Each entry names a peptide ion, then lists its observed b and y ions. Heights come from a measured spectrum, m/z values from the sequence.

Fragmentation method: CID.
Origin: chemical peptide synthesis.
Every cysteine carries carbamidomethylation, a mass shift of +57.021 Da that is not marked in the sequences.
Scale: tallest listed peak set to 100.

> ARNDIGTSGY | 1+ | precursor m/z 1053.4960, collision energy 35
    326.13|1 [y3]
    342.19|6 [b3]
    427.18|1 [y4]
    457.22|100 [b4]
    484.20|2 [y5]
    570.30|20 [b5]
    597.29|3 [y6]
    627.32|6 [b6]
    712.31|1 [y7]
    728.37|6 [b7]
    815.40|7 [b8]
    826.36|2 [y8]
    872.42|21 [b9]
    982.46|3 [y9]

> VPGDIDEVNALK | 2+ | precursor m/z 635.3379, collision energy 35
    197.13|1 [b2]
    254.15|1 [b3]
    260.20|1 [y2]
    331.23|1 [y3]
    337.20|1 [y6++]
    369.18|2 [b4]
    445.28|2 [y4]
    451.25|1 [y8++]
    482.26|1 [b5]
    508.77|1 [y9++]
    544.35|2 [y5]
    585.80|100 [y11++]
    597.29|2 [b6]
    673.39|5 [y6]
    726.33|2 [b7]
    788.41|10 [y7]
    825.40|1 [b8]
    901.50|5 [y8]
    939.44|1 [b9]
    1010.48|2 [b10]
    1016.53|2 [y9]
    1073.55|11 [y10]
    1123.56|1 [b11]
    1170.60|2 [y11]

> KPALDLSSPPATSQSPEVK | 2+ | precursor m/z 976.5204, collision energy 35
    375.22|1 [y3]
    410.28|4 [b4]
    455.26|2 [b9++]
    472.28|13 [y4]
    522.27|1 [y10++]
    525.30|13 [b5]
    539.30|2 [b11++]
    559.31|9 [y5]
    570.80|1 [y11++]
    614.31|5 [y12++]
    638.39|8 [b6]
    687.37|5 [y6]
    697.37|2 [b14++]
    714.37|2 [y14++]
    725.42|21 [b7]
    740.89|1 [b15++]
    771.89|2 [y15++]
    774.40|11 [y7]
    789.41|3 [b16++]
    812.45|46 [b8]
    828.43|4 [y16++]
    853.93|8 [b17++]
    863.95|1 [y17++]
    875.45|8 [y8]
    903.47|11 [b18++]
    909.50|10 [b9]
    912.47|29 [y18++]
    946.48|28 [y9]
    1006.56|1 [b10]
    1043.54|10 [y10]
    1077.59|6 [b11]
    1140.59|100 [y11]
    1178.64|6 [b12]
    1227.62|25 [y12]
    1265.67|4 [b13]
    1314.65|25 [y13]
    1393.73|8 [b14]
    1427.74|25 [y14]
    1480.76|16 [b15]
    1542.76|9 [y15]
    1577.82|2 [b16]
    1655.85|5 [y16]
    1706.86|6 [b17]
    1726.89|4 [y17]
    1823.94|2 [y18]